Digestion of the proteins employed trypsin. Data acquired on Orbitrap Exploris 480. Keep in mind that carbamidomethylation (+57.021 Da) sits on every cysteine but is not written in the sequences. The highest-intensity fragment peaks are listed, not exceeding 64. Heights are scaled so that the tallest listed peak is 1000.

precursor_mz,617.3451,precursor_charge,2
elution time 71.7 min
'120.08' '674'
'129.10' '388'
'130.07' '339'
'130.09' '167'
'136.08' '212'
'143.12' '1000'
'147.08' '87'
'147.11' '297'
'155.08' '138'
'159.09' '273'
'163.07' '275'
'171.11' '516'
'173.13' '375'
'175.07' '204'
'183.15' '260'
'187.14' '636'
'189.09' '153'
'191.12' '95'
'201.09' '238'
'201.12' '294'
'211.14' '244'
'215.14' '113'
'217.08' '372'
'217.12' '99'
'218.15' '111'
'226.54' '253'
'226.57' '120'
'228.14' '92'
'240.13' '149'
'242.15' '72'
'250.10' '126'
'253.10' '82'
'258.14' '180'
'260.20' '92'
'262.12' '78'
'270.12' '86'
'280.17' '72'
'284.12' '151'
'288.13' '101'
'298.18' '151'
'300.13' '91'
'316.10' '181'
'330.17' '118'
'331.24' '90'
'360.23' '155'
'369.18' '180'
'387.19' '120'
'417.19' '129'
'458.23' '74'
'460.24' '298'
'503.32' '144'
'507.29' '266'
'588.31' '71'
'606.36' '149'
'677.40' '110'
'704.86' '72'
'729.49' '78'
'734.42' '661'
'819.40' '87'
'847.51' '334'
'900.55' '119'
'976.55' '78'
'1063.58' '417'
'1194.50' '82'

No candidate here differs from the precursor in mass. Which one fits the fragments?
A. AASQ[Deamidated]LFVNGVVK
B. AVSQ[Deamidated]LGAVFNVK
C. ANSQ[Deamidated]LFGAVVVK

Option B, AVSQ[Deamidated]LGAVFNVK. Ion types: b and y; matched: 1 for A, 12 for B and 2 for C.

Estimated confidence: high, 99%
Assigned peaks: 120.08: imm(F), 129.10: y1-18, 130.09: y1-17, 143.12: a2, 147.11: y1, 171.11: b2, 189.09: internal SQ[Deamidated]-28, 217.08: internal SQ[Deamidated], 228.14: internal GAV, 240.13: b3-18, 242.15: internal LGA, 258.14: b3, 262.12: internal FN, 360.23: y3, 369.18: b4-18, 387.19: b4, 507.29: y4, 606.36: y5, 677.40: y6, 734.42: y7, 847.51: y8, 976.55: y9, 1063.58: y10